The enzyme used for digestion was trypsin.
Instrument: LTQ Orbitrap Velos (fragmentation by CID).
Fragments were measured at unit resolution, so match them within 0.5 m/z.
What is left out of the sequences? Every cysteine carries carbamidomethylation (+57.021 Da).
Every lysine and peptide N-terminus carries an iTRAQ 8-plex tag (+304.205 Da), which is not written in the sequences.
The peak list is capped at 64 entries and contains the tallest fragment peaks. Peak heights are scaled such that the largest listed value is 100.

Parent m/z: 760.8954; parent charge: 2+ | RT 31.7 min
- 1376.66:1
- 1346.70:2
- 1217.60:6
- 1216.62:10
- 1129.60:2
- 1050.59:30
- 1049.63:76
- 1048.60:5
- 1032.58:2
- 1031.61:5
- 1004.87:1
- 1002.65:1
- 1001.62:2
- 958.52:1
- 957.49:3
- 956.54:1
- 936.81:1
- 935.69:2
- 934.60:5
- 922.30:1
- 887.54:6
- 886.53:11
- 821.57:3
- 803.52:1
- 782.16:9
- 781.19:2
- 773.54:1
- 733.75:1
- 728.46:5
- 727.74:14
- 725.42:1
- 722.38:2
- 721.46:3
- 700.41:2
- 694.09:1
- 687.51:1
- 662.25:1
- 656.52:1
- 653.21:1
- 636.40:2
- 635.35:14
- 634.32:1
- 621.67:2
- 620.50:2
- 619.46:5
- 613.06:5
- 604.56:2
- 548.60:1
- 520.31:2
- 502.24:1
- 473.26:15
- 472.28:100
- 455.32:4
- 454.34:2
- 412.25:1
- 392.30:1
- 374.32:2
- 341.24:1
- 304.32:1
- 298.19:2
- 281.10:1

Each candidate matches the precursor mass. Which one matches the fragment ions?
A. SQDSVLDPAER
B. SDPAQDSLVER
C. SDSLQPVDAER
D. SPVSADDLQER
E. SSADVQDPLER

Answer A: SQDSVLDPAER. Count of matched b and y ions: 15 for A, 7 for B, 6 for C, 6 for D and 5 for E.

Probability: 99%
Fragment ions:
472.28: y4
700.41: y6
886.53: y8
1001.62: y9
635.35: b3
821.57: b5
934.60: b6
1049.63: b7
1346.70: b10
454.34: y4-18
455.32: y4-17
1031.61: b7-18
473.26: y4 iso1
636.40: b3 iso1
887.54: y8 iso1
935.69: b6 iso1
1002.65: y9 iso1
1050.59: b7 iso1